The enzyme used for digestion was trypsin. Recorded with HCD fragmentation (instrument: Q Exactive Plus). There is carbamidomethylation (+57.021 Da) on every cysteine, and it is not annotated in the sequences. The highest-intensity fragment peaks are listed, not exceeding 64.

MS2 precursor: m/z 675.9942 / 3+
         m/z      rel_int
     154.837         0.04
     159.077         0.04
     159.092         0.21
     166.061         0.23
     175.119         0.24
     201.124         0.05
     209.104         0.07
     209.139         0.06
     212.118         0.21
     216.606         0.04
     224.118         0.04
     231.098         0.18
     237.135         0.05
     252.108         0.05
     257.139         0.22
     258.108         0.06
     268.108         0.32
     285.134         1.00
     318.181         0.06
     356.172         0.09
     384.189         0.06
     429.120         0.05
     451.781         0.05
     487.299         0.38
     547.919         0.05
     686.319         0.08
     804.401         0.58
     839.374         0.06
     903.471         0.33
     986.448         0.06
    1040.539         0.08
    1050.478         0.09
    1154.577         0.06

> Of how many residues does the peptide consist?
18 residues in total.

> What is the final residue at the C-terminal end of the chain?
R = arginine.

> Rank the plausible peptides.
1. FHATGTAWNHVAMDQAIR, 99%

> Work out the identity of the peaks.
175.119 -> y(1), 487.299 -> y(4), 804.401 -> y(7), 903.471 -> y(8), 1040.539 -> y(9), 1154.577 -> y(10), 285.134 -> b(2), 356.172 -> b(3), 686.319 -> b(7), 986.448 -> b(9), 257.139 -> a(2), 159.077 -> internal TG, 209.104 -> internal HA, 209.139 -> internal HV-CO, 237.135 -> internal HV, 252.108 -> internal NH, 159.092 -> W immonium

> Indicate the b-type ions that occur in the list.
b2, b3, b7 and b9.

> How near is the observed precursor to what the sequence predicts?
Since the calculated m/z is 675.9952, the error works out to -1.5 ppm.

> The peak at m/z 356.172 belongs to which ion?
m/z 356.172: b(3), the first 3 residues (FHA), charge 1+.

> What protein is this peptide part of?
3-oxoacyl-[acyl-carrier-protein] synthase 1 (fabB, A0A9W6LQ99, Methylocystis echinoides), residues 67 to 84.